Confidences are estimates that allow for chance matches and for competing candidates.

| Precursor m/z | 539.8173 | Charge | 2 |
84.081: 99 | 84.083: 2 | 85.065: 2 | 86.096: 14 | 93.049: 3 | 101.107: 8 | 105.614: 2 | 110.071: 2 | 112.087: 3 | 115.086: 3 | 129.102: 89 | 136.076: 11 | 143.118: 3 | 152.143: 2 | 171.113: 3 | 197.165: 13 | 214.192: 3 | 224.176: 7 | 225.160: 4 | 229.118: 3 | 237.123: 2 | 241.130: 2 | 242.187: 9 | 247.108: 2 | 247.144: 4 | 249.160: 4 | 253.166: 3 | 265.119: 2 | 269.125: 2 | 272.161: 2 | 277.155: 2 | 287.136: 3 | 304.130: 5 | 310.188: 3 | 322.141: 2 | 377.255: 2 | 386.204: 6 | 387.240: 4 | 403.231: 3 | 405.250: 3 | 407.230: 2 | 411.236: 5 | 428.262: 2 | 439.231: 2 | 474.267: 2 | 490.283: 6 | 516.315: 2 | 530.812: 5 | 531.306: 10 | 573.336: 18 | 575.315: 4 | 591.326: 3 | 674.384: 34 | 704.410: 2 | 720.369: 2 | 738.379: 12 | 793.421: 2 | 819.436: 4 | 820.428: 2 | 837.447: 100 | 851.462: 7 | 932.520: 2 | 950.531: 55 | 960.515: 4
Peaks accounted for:
y7 837.447
immonium K-NH3 84.081
y8 950.531
y6 674.384
y5 573.336
immonium L/I 86.096
immonium Y 136.076
prec-NH3^2 531.306
b2 242.187
a1 101.107
b2-H2O 224.176
y3-NH3 386.204
internal YTG-H2O 304.130
prec-H2O^2 530.812
b2-NH3 225.160
y7-H2O 819.436
internal LY-CO 249.160
b3-H2O 387.240
internal GL 171.113
b3 405.250
y2-H2O 229.118
a2 214.192
internal GL-CO 143.118
y3 403.231
immonium R-NH3 112.087
y7-NH3 820.428
internal TGL 272.161
internal LY 277.155
internal YTG 322.141
y4 516.315
internal YT 265.119
a3 377.255
y8-H2O 932.520
internal TGLR 428.262
internal YT-CO 237.123
internal YT-H2O 247.108
Sequence: KLYTGLREV [99%]
PTMs: none
Error: +1.7 ppm
Intensity explained: 70%
Backbone bonds with an ion: 6 of 8
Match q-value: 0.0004
Species: Homo sapiens
Neutral mass: 1077.620 Da
Residues whose order the peaks leave open: R7-V9

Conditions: The sample was sourced from Homo sapiens. Sample details: run type: fraction series; strain: SK-N-MC expressing HLA-A*02:01; material: cells; health: Ewing sarcoma; treatment: interferon gamma; dose: 100 IU/mL; time: 24 h; extract: HLA class I peptides (bb7.2 immunoprecipitation); fraction: 7. There was no protease digestion in this experiment. For these measurements the instrument was Orbitrap Fusion and fragmentation was done by HCD.